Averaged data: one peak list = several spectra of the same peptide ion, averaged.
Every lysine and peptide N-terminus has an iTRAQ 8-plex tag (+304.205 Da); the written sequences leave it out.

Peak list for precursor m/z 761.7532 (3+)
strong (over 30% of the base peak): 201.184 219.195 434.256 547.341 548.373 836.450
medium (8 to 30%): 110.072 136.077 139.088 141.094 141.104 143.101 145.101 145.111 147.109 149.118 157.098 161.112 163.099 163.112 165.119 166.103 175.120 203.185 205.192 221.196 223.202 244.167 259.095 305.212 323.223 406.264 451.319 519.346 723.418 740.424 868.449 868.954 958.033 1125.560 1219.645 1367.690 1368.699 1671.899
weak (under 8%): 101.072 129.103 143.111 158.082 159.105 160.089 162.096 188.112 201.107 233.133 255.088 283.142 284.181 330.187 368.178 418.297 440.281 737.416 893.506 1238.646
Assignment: EIPMRPGQLFM(+15.99)DPK
Certainty: highly likely, 85%
Next best: other - less likely, 15%
Formula: C88[13C]14H167N25[15N]2O27S2 | Matched intensity: 34%
Fragment matches:
m/z 101.072: Imm-Q
m/z 283.142: int. PGQ
m/z 305.212: whole tag
m/z 406.264: a1
m/z 434.256: b1
m/z 451.319: y1
m/z 519.346: a2
m/z 547.341: b2
m/z 548.373: y2
m/z 737.416: b10 2+
m/z 740.424: precursor-CH4SO 3+
m/z 868.449: b12 2+
m/z 868.954: y12 2+
m/z 893.506: y5-CH4SO
m/z 1238.646: y8-NH3
m/z 1671.899: b12-CH4SO

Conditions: The sample derives from Escherichia coli. Fragmented by HCD.